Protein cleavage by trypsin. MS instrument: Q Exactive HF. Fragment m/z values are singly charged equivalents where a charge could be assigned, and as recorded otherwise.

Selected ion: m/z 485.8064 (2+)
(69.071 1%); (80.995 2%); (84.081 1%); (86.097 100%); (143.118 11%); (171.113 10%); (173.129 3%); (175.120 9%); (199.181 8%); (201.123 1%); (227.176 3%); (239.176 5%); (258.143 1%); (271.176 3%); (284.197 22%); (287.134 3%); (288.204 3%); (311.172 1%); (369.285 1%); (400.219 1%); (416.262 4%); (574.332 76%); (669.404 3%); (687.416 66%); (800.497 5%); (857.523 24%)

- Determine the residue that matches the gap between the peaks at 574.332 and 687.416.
  Difference 113.084, in line with leucine or isoleucine (L/I) (residue mass 113.084).

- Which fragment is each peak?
  175.12 -> y1 +R, 288.20 -> y2 +L, 416.26 -> y3 +Q, 574.33 -> y5 +SA, 687.42 -> y6 +L, 800.50 -> y7 +I, 857.52 -> y8 +G, 171.11 -> b2 +LG, 284.20 -> b3 +I, 271.18 -> y2-NH3, 669.40 -> y6-H2O, 143.12 -> a2, 173.13 -> internal-LS-CO, 199.18 -> internal-IL-CO, 201.12 -> internal-LS, 227.18 -> internal-IL, 287.13 -> internal-SAQ, 400.22 -> internal-LSAQ, 86.10 -> L/I immonium

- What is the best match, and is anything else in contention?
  {"LGILSAQLR": "99%"}

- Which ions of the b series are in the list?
  b2 and b3.